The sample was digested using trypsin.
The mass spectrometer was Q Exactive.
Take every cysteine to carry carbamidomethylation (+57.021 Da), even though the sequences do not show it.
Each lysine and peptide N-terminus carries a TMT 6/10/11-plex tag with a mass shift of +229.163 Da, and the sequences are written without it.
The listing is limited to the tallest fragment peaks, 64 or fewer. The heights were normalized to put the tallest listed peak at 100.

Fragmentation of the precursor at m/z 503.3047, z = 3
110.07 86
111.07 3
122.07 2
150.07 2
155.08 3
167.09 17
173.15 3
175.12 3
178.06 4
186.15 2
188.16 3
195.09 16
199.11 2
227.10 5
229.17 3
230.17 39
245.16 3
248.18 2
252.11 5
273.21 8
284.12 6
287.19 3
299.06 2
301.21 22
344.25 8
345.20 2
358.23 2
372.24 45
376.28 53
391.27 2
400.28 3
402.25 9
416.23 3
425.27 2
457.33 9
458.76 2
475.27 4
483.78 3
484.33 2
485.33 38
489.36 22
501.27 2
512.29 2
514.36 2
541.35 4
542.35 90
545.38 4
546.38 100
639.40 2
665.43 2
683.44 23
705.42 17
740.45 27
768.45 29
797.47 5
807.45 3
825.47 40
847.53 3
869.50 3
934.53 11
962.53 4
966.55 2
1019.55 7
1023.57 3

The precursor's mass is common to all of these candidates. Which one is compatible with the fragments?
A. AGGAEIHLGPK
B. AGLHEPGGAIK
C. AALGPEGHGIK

AALGPEGHGIK (C). b and y ions matched in the spectrum: 3 for A, 5 for B and 19 for C.

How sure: 0.99
Annotation: 110.07 -> Imm-H, 111.07 -> Imm-H+i, 155.08 -> int. GP, 167.09 -> int. GH-CO, 195.09 -> int. GH, 199.11 -> int. PE-CO, 227.10 -> int. PE, 230.17 -> cleaved tag, 252.11 -> int. GHG, 273.21 -> a1, 284.12 -> int. GPE, 301.21 -> b1, 344.25 -> a2, 372.24 -> b2, 376.28 -> y1, 457.33 -> a3, 475.27 -> y7-NH3^2, 483.78 -> y7^2, 485.33 -> b3, 489.36 -> y2, 501.27 -> b9-H2O^2, 512.29 -> y8^2, 514.36 -> a4, 542.35 -> b4, 546.38 -> y3, 639.40 -> b5, 665.43 -> y4-H2O, 683.44 -> y4, 740.45 -> y5, 768.45 -> b6, 797.47 -> a7, 807.45 -> b7-H2O, 825.47 -> b7, 869.50 -> y6, 934.53 -> a8, 962.53 -> b8, 966.55 -> y7, 1019.55 -> b9, 1023.57 -> y8